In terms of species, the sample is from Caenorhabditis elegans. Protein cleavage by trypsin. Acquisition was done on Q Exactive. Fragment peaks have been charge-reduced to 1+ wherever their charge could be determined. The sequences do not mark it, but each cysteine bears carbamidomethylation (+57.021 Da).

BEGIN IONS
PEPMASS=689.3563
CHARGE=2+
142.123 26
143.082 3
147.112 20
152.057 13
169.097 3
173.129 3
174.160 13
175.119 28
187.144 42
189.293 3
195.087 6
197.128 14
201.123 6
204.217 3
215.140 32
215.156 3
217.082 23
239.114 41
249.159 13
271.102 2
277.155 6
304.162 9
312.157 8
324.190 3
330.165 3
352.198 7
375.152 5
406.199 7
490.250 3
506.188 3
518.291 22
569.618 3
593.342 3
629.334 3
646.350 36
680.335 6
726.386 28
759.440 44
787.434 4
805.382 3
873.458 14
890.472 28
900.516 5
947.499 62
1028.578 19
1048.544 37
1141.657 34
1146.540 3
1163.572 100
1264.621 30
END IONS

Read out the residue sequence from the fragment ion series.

From precursor m/z 689.3563 and charge 2+, the neutral mass comes to 1376.698 Da.

y series, read from the C-terminus, starting from water plus a proton (19.018):
y1 175.119: +156.101 = R
y2 304.162: +129.043 = E
y4 518.291: +214.129 = tentatively L/I + T, order unknown
y5 646.350: +128.059 = Q
y6 759.440: +113.090 = L/I
y7 890.472: +131.032 = M
y8 947.499: +57.027 = G
y9 1048.544: +101.045 = T
y10 1163.572: +115.028 = D
y11 1264.621: +101.049 = T
MH+ - last y ion: 113.08 = L/I

From the N-terminus, the b series, with one proton (1.007) as its origin:
b2 215.140: +214.133 = tentatively L/I + T, order unknown
b3 330.165: +115.025 = D

So far the sequence reads LTDTGMLQ[gap 214.129]ER, with masses in place of the unread parts. I and L are not distinguished.

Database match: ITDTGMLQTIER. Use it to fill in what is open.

TI accounts for the 214.129 gap (calc. 214.132).
Peptide mass: 1376.697 Da (calculated).

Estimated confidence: very strong
Peaks accounted for:
175.119  y1
187.144  a2
197.128  b2-18
215.140  b2
217.082  int. TD
304.162  y2
312.157  b3-18
330.165  b3
375.152  int. TDTG
518.291  y4
629.334  y5-17
646.350  y5
759.440  y6
873.458  y7-17
890.472  y7
947.499  y8
1048.544  y9
1146.540  y10-17
1163.572  y10
1264.621  y11